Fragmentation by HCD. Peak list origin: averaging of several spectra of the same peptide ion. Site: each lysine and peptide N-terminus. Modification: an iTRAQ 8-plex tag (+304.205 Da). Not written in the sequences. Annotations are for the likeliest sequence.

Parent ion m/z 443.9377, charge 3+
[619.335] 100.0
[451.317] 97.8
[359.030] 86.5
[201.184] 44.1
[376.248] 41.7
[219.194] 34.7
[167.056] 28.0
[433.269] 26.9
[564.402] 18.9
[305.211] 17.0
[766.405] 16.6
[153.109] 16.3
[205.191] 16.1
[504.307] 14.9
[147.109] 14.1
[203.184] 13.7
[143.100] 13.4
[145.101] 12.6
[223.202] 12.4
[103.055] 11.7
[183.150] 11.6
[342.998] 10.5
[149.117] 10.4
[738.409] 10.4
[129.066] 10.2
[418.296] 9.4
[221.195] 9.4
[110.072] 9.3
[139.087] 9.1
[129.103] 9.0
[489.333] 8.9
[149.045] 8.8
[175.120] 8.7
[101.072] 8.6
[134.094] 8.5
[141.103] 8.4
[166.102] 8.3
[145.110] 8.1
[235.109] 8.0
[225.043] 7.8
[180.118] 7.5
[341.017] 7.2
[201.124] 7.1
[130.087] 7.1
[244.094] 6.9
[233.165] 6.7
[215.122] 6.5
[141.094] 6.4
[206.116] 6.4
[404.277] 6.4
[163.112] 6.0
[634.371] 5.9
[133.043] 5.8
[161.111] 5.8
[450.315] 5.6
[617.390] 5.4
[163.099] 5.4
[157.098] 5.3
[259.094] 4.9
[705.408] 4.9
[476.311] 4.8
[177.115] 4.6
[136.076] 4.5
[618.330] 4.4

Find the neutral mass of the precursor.
In daltons, 1328.791, from (m/z − 1.00728) × 3.

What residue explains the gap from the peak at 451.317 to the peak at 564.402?
A residue mass of 113.084, that of leucine or isoleucine (L/I), matches the observed gap of 113.085.

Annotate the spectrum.
451.32 (y1 +K), 564.40 (y2 +I), 376.25 (b1 +A), 433.27 (b2 +G), 504.31 (b3 +A), 619.34 (b4 +D), 766.41 (b5 +F), 476.31 (a3), 738.41 (a5), 244.09 (int. GAD), 305.21 (tag ion)

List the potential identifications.
AGADFIK
Reliability: almost certain